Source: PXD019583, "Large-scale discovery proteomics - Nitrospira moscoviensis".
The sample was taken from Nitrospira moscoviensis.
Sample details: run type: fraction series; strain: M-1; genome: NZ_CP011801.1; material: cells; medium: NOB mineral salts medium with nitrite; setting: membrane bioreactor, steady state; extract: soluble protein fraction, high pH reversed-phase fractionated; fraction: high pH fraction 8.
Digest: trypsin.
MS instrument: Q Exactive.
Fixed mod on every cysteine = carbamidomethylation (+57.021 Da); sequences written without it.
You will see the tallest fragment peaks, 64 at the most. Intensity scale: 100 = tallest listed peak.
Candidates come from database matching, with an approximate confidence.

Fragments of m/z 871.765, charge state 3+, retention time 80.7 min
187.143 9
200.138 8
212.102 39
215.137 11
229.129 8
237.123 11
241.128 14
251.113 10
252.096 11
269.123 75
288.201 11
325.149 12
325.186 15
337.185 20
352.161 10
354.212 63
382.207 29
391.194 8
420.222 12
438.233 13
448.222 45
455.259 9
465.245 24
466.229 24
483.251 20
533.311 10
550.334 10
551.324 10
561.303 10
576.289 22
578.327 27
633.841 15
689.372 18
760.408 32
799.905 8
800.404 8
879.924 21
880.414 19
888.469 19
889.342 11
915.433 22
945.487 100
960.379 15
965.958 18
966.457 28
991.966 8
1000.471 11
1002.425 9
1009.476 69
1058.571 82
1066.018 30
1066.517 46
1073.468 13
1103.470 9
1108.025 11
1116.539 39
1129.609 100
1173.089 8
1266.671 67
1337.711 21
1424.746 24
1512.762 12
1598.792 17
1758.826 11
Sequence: GPNLTISTACSSSAHALGQALQCIR
Match confidence: almost certain
Competing matches: none
Mods: only the fixed ones
Calculated mass: 2612.2799 Da
Intensity explained: 81%
Cleavages seen: 19 of 24
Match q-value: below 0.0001
Protein: 3-oxoacyl-[acyl-carrier-protein] synthase 2 (fabF, A0A0K2GCE9)
Position in protein: 158-182
Species: Nitrospira moscoviensis
Stretches of unproven order: G1-N3, Q22-C23, I24-R25
Peak annotations: 288.201: y2 | 576.289: y4 | 689.372: y5 | 760.408: y6 | 888.469: y7 | 945.487: y8 | 1058.571: y9 | 1129.609: y10 | 1266.671: y11 | 633.841: y11²⁺ | 1337.711: y12 | 1424.746: y13 | 1598.792: y15 | 799.905: y15²⁺ | 1758.826: y16 | 879.924: y16²⁺ | 915.433: y17²⁺ | 965.958: y18²⁺ | 1009.476: y19²⁺ | 1066.018: y20²⁺ | 1116.539: y21²⁺ | 1173.089: y22²⁺ | 269.123: b3 | 382.207: b4 | 483.251: b5 | 1000.471: y19-H2O²⁺ | 1108.025: y21-NH3²⁺ | 251.113: b3-H2O | 252.096: b3-NH3 | 465.245: b5-H2O | 466.229: b5-NH3 | 578.327: b6-H2O | 241.128: a3 | 354.212: a4 | 455.259: a5 | 187.143: int LT-CO | 212.102: int PN | 215.137: int LT | 325.186: int PNL | 800.404: y15²⁺+i | 966.457: y18²⁺+i | 1066.517: y20²⁺+i